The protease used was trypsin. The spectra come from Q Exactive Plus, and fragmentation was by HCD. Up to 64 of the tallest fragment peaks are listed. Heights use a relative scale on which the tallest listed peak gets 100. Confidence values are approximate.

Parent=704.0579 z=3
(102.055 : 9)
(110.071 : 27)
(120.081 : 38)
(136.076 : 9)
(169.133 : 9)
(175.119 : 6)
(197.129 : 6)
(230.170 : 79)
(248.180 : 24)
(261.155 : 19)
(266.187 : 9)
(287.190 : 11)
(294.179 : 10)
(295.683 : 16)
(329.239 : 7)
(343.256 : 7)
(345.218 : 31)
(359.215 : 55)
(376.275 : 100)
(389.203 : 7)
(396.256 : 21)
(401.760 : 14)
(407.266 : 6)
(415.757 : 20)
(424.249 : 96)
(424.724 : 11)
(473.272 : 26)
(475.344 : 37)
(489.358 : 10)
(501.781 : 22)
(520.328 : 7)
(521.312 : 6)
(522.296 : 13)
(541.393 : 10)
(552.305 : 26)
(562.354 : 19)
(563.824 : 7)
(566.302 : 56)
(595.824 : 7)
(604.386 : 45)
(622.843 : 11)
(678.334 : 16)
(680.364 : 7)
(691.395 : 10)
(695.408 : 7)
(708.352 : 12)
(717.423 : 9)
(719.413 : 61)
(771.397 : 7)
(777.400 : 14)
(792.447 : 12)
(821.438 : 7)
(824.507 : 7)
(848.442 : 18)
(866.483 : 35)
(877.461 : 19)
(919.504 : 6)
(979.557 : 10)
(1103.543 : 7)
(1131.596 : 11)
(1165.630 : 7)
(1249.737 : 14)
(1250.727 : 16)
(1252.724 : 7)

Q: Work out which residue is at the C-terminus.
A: Lysine, symbol K.

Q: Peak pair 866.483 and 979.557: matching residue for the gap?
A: The gap is 113.074, which matches leucine or isoleucine (L/I), residue mass 113.084.

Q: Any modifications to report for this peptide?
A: Yes. The peptide carries the following: a TMT 6/10/11-plex tag on the N-terminus, deamidation on N12 and a TMT 6/10/11-plex tag on K15.

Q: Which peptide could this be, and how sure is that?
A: (tmt)-GHPPVIDGELFN(deam)EVK(tmt) [near certain]

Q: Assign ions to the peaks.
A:
ion	m/z
immonium E	102.055
immonium H	110.071
immonium F	120.081
PV-CO internal	169.133
PV internal	197.129
tag ion	230.170
b3^2	261.155
b1	287.190
y3-NH3^2	294.179
b5^2	359.215
y1	376.275
a2	396.256
PPVI internal	407.266
b6^2	415.757
b2	424.249
b7^2	473.272
y2	475.344
b8^2	501.781
b9^2	566.302
y3	604.386
b10^2	622.843
b5	717.423
y4	719.413
y5	866.483
y6	979.557
b9	1131.596
y8	1165.630

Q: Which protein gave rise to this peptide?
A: Nuclear migration protein nudC (NUDC, Q5ZIN1), residues 223 to 237.

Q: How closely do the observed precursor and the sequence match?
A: Theory gives m/z 704.0577; the error is then +0.3 ppm.

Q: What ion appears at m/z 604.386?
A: The m/z 604.386 peak is y3, meaning the last 3 residues (EVK), charge 1+.